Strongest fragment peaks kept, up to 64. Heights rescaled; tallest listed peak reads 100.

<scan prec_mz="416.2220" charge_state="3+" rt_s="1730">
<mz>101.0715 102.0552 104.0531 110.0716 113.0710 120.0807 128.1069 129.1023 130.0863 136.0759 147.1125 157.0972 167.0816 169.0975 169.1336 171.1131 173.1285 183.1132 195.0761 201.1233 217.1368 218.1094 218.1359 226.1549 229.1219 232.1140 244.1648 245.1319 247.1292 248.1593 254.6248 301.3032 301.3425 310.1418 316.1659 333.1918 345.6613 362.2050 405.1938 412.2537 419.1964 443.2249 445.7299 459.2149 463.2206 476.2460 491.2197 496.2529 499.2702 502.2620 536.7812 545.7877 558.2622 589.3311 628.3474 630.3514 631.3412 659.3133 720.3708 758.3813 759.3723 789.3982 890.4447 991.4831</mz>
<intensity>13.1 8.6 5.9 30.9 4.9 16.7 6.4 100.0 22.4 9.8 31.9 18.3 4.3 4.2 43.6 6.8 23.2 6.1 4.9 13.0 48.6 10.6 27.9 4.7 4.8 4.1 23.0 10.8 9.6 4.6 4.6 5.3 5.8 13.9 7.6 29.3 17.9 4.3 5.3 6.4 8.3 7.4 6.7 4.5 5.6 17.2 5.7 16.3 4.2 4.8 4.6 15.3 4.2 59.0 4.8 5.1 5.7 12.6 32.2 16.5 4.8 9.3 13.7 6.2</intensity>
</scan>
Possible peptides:
* GVVTTGQRDWK: confident, 99%
Molecular formula: C54H87N17O17
Bonds covered: 6 of 10
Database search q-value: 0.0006
From protein: Prostaglandin F2 receptor negative regulator (Ptgfrn, Q9WV91)
Protein positions: 753-763
Precursor neutral mass: 1245.644 Da
Order taken from the database: G1-V2, G6-D9
What each peak is:
mz,ion
101.0715,imm(Q)
129.1023,a2
130.0863,y1-NH3
147.1125,y1
157.0972,b2
316.1659,y2-NH3
333.1918,y2
445.7299,y7^2
496.2529,y8^2
536.7812,y9-H2O^2
545.7877,y9^2
789.3982,y6
890.4447,y7
991.4831,y8

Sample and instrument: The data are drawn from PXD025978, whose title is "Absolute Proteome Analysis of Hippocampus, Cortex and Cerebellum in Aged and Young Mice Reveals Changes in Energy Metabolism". Sampled organism(s): Mus musculus. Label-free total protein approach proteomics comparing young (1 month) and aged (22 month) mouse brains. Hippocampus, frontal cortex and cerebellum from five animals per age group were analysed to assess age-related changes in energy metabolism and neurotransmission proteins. The sample: strain: C57BL/10J; extract: SDS lysate, MED FASP LysC and trypsin digest. The protease used was trypsin. Data were collected with HCD fragmentation on Q Exactive HF.